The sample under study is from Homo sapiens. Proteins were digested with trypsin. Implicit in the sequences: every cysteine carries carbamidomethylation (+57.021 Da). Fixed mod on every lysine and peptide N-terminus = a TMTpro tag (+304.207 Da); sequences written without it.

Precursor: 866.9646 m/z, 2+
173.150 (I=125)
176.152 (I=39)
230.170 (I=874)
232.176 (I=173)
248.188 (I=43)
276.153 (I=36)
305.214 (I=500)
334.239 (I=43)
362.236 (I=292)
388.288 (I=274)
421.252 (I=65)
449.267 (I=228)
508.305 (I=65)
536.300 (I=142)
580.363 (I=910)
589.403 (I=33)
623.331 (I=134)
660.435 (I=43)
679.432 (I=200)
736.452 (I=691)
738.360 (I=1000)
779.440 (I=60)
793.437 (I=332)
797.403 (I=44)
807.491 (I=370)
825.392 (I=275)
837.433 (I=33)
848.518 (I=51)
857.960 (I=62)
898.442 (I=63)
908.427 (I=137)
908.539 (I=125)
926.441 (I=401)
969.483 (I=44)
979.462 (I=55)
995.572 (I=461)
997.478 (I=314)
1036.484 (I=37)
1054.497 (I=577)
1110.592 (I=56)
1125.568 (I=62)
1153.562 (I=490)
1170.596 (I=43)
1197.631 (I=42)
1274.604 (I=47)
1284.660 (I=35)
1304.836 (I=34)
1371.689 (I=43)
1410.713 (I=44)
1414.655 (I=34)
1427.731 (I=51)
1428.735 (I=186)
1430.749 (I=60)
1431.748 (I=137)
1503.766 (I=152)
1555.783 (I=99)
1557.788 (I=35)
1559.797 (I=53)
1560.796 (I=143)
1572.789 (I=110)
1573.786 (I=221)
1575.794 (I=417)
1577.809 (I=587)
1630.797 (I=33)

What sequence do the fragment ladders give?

Since the precursor at m/z 866.9646 has charge 2+, its neutral mass is 1731.915 Da.

The y series is read from the C-terminus and starts from water plus a proton (19.018):
y2 580.363: +561.345 = a mass that would fit E + K(+304.21)
y3 679.432: +99.069 = V
y4 736.452: +57.020 = G
y5 807.491: +71.039 = A
y6 908.539: +101.048 = T
y7 995.572: +87.033 = S
y8 1110.592: +115.020 = D
y9 1197.631: +87.039 = S
y10 1284.660: +87.029 = S
y11 1371.689: +87.029 = S
The whole peptide (MH+) lies 361.23 above the last y ion, matching G with the terminal +304.21

From the N-terminus, the b series, with one proton (1.007) as its origin:
b1 362.236: +361.229 = G with the terminal +304.21
b2 449.267: +87.031 = S
b3 536.300: +87.033 = S
b4 623.331: +87.031 = S
b5 738.360: +115.029 = D
b6 825.392: +87.032 = S
b7 926.441: +101.049 = T
b8 997.478: +71.037 = A
b9 1054.497: +57.019 = G
b10 1153.562: +99.065 = V
Whole peptide (MH+, less water) minus the last b ion: 561.35 = a mass that would fit E + K(+304.21)

Combined: GSSSDSTAGV[561.345 Da]. These steps give only the mass of each gap.

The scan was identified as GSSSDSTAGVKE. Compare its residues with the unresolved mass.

K[+304.2071]E weighs 561.345, for the gap of 561.345.
Calculated mass 1731.914 Da; observed 1731.915 Da.

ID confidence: 99%
Peak annotations: 305.214 whole tag; 334.239 a1; 362.236 b1; 449.267 b2; 508.305 a3; 536.300 b3; 580.363 y2; 589.403 int. GVK; 623.331 b4; 660.435 int. AGVK; 679.432 y3; 736.452 y4; 738.360 b5; 793.437 b11++; 807.491 y5; 825.392 b6; 857.960 precursor-H2O++; 898.442 a7; 908.427 b7-H2O; 908.539 y6; 926.441 b7; 969.483 a8; 979.462 b8-H2O; 995.572 y7; 997.478 b8; 1036.484 b9-H2O; 1054.497 b9; 1110.592 y8; 1125.568 a10; 1153.562 b10; 1197.631 y9; 1284.660 y10; 1371.689 y11